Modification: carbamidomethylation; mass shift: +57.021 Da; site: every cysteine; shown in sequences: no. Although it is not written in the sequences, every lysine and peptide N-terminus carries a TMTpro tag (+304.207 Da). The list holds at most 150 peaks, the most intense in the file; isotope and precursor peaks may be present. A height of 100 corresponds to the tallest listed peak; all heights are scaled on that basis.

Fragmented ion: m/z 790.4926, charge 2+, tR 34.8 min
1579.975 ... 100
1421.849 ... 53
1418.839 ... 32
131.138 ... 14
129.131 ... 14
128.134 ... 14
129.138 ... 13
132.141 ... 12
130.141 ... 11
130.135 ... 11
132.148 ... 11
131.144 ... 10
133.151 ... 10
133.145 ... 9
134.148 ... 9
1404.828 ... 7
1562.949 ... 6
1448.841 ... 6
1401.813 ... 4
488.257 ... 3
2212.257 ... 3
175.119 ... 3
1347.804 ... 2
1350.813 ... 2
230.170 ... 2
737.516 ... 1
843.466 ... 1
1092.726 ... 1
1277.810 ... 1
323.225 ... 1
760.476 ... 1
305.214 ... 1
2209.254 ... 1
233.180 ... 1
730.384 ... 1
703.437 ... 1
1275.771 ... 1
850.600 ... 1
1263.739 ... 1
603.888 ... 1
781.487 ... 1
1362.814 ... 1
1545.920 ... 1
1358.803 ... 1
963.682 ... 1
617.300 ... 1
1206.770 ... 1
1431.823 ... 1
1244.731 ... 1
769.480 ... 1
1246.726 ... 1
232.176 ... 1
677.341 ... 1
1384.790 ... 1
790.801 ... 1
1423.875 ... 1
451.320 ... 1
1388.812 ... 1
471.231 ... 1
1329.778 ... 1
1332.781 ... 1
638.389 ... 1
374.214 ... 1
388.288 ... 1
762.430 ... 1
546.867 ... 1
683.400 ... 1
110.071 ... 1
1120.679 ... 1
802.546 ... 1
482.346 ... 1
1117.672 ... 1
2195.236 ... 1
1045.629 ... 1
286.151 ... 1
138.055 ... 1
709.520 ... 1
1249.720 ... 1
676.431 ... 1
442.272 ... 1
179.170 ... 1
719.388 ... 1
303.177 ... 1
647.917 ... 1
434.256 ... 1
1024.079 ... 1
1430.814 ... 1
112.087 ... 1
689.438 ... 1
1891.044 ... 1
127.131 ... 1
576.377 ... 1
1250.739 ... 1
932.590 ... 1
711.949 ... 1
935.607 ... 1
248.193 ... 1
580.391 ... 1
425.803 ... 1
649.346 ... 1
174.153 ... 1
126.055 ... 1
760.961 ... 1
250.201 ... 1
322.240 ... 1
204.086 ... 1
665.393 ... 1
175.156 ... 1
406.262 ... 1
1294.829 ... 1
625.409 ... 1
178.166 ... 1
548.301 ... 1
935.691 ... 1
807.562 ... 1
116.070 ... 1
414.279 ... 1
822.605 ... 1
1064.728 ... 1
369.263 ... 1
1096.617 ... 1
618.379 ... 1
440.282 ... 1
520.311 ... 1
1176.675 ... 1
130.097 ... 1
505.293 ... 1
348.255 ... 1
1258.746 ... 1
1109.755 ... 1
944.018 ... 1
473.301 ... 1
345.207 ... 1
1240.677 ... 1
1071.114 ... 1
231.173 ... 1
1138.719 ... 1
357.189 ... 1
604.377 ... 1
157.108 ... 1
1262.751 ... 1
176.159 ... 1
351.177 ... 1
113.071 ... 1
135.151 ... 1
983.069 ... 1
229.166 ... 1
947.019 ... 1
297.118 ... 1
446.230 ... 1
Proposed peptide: KILENAQR (confidence 0.90)
Mods: only the fixed ones
Elemental formula: C57[13C]14H124N16[15N]4O19
Precursor mass error: +0.2 ppm
Intensity explained: 64%
Observed mass: 1578.971 Da
Order taken from the database: none
Peak assignments: 175.119 is y1; 303.177 is y2; 374.214 is y3; 488.257 is y4; 617.300 is y5; 730.384 is y6; 843.466 is y7; 737.516 is b1; 850.600 is b2; 963.682 is b3; 1092.726 is b4; 546.867 is b4^2+; 1206.770 is b5; 603.888 is b5^2+; 1277.810 is b6; 703.437 is b7^2+; 157.108 is y1-H2O; 286.151 is y2-NH3; 357.189 is y3-NH3; 471.231 is y4-NH3; 709.520 is a1; 822.605 is a2; 935.691 is a3; 1064.728 is a4; 781.487 is parent-H2O^2+; 1579.975 is parent; 112.087 is R-NH3 immonium; 305.214 is intact tag; 127.131 is tag reporter; 128.134 is tag reporter; 129.131 is tag reporter; 129.138 is tag reporter; 130.135 is tag reporter; 130.141 is tag reporter; 131.138 is tag reporter; 131.144 is tag reporter; 132.141 is tag reporter; 132.148 is tag reporter; 133.145 is tag reporter; 133.151 is tag reporter; 134.148 is tag reporter; 135.151 is tag reporter

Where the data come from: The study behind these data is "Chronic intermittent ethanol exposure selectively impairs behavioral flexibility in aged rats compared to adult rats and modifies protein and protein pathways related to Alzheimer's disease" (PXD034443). The sample is from Rattus norvegicus. Conditions of this sample: material: hippocampus; time: aged (70 weeks old at start); tmt mix: ethanol gavage and water gavage rats; fraction: 13. Protease: trypsin. Analysis was carried out on Q Exactive HF.